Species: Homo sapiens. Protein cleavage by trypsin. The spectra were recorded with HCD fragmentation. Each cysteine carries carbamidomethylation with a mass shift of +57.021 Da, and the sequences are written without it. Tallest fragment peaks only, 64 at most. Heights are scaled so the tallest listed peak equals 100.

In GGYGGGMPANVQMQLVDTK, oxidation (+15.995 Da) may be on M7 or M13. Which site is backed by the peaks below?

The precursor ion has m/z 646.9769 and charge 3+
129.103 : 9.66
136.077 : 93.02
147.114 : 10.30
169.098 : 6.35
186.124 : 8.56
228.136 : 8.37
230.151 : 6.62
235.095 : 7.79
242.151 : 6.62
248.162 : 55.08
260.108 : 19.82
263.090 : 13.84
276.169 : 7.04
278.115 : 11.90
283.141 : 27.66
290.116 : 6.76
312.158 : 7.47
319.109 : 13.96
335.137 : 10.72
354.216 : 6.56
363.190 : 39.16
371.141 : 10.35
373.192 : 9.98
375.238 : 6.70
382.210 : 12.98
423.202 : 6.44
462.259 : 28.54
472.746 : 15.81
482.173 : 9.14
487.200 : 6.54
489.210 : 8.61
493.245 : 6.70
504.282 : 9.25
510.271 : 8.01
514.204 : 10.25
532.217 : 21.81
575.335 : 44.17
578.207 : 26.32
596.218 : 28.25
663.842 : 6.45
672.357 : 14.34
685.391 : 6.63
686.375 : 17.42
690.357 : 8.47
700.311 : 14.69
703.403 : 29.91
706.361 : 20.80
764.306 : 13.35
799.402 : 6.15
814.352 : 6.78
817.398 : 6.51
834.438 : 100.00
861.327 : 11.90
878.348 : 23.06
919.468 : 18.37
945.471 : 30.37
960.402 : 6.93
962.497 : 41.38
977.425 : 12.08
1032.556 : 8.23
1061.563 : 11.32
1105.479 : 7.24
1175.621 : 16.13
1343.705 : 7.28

The ions b7 at 596.218, y7 at 834.438 and y8 at 962.497 fit M7 and not M13. M7 is the modified position, so the peptide reads GGYGGGM(ox)PANVQMQLVDTK.

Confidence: 0.99
Peak labels: 147.114 = y1; 248.162 = y2; 363.190 = y3; 462.259 = y4; 703.403 = y6; 834.438 = y7; 962.497 = y8; 1061.563 = y9; 1175.621 = y10; 1343.705 = y12; 672.357 = y12^2; 278.115 = b3; 335.137 = b4; 596.218 = b7; 764.306 = b9; 878.348 = b10; 977.425 = b11; 1105.479 = b12; 129.103 = y1-18; 230.151 = y2-18; 685.391 = y6-18; 686.375 = y6-17; 945.471 = y8-17; 472.746 = y8-18^2; 663.842 = y12-17^2; 260.108 = b3-18; 532.217 = b7-64; 578.207 = b7-18; 700.311 = b9-64; 814.352 = b10-64; 861.327 = b10-17; 960.402 = b11-17; 169.098 = PA internal; 228.136 = VQ internal; 242.151 = QL internal; 283.141 = PAN internal; 319.109 = GGGM(ox) internal; 373.192 = MQL internal; 382.210 = PANV internal; 510.271 = PANVQ internal; 136.077 = Y immonium